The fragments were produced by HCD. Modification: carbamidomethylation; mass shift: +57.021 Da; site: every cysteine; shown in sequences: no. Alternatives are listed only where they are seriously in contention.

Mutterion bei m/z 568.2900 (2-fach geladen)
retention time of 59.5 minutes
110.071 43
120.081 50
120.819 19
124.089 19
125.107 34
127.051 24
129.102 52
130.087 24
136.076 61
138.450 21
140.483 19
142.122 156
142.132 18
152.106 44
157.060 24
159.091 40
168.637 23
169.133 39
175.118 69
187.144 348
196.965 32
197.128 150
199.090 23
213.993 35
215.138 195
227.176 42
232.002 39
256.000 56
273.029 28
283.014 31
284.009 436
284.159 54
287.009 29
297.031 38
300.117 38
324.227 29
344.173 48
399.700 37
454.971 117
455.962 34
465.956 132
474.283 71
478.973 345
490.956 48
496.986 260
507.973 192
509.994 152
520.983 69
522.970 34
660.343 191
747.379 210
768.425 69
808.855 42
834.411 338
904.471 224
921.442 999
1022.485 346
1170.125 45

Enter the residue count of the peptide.
Residues: 10.

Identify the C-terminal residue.
Arginine (R).

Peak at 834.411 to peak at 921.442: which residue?
Between the peaks lies a gap of 87.031, matching serine (S), for which the residue mass is 87.032.

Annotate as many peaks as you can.
y1 175.118; y3 474.283; y5 660.343; y6 747.379; y7 834.411; y8 921.442; y9 1022.485; b2 215.138; y2-NH3 344.173; b2-H2O 197.128; b3-H2O 284.159; a2 187.144; W immonium 159.091

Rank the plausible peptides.
  LTSSSGELWR (confidence 0.99)

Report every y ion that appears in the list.
y1, y3, y5, y6, y7, y8 and y9.

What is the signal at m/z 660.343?
m/z 660.343 corresponds to y5, i.e. the last 5 residues (GELWR), charge 1+.

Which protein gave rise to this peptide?
Cytosolic arginine sensor for mTORC1 subunit 1 (CASTOR1, Q8WTX7), residues 255 to 264.